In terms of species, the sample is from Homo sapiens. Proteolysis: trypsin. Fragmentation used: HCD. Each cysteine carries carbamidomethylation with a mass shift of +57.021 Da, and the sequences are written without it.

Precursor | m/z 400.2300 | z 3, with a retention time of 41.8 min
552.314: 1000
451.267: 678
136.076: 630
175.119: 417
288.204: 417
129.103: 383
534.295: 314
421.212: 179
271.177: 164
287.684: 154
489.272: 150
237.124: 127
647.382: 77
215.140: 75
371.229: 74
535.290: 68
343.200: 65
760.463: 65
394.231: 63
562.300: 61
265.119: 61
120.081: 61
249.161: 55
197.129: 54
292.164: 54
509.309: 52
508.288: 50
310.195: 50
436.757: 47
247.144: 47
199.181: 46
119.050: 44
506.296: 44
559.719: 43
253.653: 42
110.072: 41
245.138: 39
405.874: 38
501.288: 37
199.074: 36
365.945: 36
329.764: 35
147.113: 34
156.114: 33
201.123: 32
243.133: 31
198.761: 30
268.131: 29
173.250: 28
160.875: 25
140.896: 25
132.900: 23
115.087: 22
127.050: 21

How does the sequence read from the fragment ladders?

The precursor is at m/z 400.2300, its charge is 3+, and its neutral mass is 1197.668 Da.

For the y series, read from the C-terminus and start from water plus a proton (19.018):
y1 175.119: +156.101 = R
y2 288.204: +113.085 = L/I
y3 451.267: +163.063 = Y
y4 552.314: +101.047 = T
From the last y ion to the whole peptide (MH+): 646.36 = a stretch that the mass alone does not identify

b series, N-terminal end first, starting from the mass of a proton (1.007):
b2 292.164: +291.157 = a gap that fits K + Y (order open)
b3 421.212: +129.048 = tentatively E
b4 534.295: +113.083 = L/I
b5 647.382: +113.087 = L/I

That gives [gap 291.157][gap 129.048]LLTYLR; these steps do not settle the rest. I and L are not distinguished.

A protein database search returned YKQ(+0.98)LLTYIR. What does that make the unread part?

YK accounts for the 291.157 gap (calc. 291.158).
Q(+0.98) accounts for the 129.048 gap (calc. 129.043).
The whole peptide comes to 1197.676 Da, against 1197.668 measured.

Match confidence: high, 90%
Peaks accounted for: {"y1+": 175.119, "y2+": 288.204, "y3+": 451.267, "y4+": 552.314, "b2+": 292.164, "b3+": 421.212, "b4+": 534.295, "b5+": 647.382, "y2-NH3+": 271.177, "y4-NH3+": 535.290, "y6-H2O+": 760.463, "y8-H2O++": 509.309, "a4+": 506.296, "precursor-H2O+++": 394.231, "internal-LT-H2O": 197.129, "internal-LT": 215.140, "internal-TY-CO": 237.124, "internal-Q(+0.98)L": 243.133, "internal-TY": 265.119, "internal-KQ(+0.98)L": 371.229, "immonium Y": 136.076}